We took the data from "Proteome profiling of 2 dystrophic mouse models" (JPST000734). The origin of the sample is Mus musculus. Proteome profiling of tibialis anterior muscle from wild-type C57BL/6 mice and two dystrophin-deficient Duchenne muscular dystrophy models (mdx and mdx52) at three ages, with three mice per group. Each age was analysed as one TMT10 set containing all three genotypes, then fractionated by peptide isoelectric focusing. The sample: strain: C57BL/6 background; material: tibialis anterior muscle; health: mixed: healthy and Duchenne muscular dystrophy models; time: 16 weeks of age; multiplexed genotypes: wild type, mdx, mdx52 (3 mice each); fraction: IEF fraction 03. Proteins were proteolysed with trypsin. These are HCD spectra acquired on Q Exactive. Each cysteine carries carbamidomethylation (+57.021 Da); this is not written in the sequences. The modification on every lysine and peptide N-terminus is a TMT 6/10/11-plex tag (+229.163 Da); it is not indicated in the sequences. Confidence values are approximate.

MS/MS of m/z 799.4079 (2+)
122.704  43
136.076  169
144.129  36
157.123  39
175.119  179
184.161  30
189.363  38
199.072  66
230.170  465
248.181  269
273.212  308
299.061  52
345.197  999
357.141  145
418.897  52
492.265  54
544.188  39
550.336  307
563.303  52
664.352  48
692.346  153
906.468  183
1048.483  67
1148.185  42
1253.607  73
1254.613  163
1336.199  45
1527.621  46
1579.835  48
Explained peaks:
- 136.076: imm Y
- 175.119: y1
- 230.170: intact tag
- 345.197: b1
- 357.141: internal PGSD
- 492.265: b2
- 550.336: y4
- 563.303: b3
- 664.352: a4
- 692.346: b4
- 906.468: y8
- 1048.483: b8
- 1253.607: y11
First choice: N[+0.9840]FAEPGSDVYLR
Assignment confidence: 99%
Formula: C69[13C]4H109N16[15N]O23; Theoretical neutral mass: 1596.7987 Da; Matched intensity: 69%; Cleavages seen: 6 of 11; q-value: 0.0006; Taxon: Mus musculus; Observed mass: 1596.801 Da; Residues whose order the peaks leave open: P5-D8, V9-L11